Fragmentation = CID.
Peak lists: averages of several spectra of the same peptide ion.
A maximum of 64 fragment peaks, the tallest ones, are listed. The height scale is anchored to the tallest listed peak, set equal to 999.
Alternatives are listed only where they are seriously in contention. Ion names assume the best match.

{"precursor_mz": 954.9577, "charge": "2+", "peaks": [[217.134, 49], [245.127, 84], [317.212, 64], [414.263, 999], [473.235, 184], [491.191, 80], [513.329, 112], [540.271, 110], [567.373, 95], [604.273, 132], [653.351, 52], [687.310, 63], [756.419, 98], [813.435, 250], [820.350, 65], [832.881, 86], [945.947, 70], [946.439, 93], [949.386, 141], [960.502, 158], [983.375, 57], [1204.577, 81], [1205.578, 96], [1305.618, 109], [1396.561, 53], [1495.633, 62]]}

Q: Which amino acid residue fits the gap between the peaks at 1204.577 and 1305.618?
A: Gap 101.041: threonine (T), residue mass 101.048.

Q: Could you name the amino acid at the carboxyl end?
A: The residue is lysine (K).

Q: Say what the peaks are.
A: {"y4": 414.26, "y8": 813.44, "b4": 473.24, "y9": 960.50, "b8": 949.39, "b5": 604.27, "y5": 513.33, "y12": 1305.62, "y7": 756.42, "y11 isotope": 1205.58, "p-NH3++": 946.44, "y15++": 832.88, "b2": 245.13, "y11": 1204.58, "p-H2O++": 945.95, "b7": 820.35, "y3": 317.21, "b6-H2O": 687.31, "b13": 1495.63, "b12": 1396.56, "a2": 217.13}

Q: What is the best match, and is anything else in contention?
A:
#1 MLIDMTDEFGNEVPLGK [99%]